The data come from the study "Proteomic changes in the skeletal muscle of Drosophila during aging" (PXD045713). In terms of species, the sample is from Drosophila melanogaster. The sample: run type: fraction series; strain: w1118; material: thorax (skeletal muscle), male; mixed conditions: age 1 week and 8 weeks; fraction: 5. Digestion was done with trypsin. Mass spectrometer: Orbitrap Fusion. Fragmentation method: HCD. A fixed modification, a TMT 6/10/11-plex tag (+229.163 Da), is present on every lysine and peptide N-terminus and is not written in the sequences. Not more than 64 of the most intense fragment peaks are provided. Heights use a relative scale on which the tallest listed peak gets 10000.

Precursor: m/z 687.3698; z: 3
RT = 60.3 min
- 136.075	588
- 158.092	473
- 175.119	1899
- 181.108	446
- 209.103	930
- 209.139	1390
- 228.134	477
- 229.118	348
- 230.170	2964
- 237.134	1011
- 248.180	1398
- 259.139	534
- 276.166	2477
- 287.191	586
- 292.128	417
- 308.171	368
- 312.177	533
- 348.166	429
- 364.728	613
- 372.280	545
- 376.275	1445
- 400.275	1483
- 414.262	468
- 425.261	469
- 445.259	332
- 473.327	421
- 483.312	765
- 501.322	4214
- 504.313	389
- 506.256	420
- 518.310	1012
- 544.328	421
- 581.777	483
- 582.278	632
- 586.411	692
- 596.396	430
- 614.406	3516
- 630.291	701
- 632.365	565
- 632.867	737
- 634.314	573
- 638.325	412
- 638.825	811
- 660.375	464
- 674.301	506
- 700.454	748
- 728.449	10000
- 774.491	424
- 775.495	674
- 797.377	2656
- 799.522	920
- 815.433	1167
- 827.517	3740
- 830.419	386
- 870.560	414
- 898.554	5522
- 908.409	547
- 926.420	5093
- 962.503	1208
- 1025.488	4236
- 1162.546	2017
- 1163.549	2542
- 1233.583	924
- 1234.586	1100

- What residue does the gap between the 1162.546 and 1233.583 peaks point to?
  The gap equals 71.037 and corresponds to alanine (A), which has a residue mass of 71.037.

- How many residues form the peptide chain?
  It contains 16 residues.

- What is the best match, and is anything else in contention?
  GITINVAHVEYQTETR, 99%

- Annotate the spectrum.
  175.119 y1 +R, 276.166 y2 +T, 506.256 y4 +TE, 634.314 y5 +Q, 797.377 y6 +Y, 926.420 y7 +E, 1025.488 y8 +V, 1162.546 y9 +H, 581.777 y9^2, 1233.583 y10 +A, 287.191 b1 +G, 400.275 b2 +I, 501.322 b3 +T, 614.406 b4 +I, 728.449 b5 +N, 827.517 b6 +V, 898.554 b7 +A, 518.310 b8^2 +H, 632.365 b10^2 +VE, 158.092 y1-NH3, 259.139 y2-NH3, 908.409 y7-H2O, 483.312 b3-H2O, 596.396 b4-H2O, 372.280 a2, 473.327 a3, 586.411 a4, 700.454 a5, 799.522 a6, 870.560 a7, 181.108 int AH-CO, 209.103 int AH, 209.139 int HV-CO, 228.134 int IN, 229.118 int VE, 237.134 int HV, 292.128 int YQ, 308.171 int VAH, 136.075 imm(Y), 230.170 intact tag, 582.278 y9^2 13C, 632.867 b10^2 13C, 1163.549 y9 13C, 1234.586 y10 13C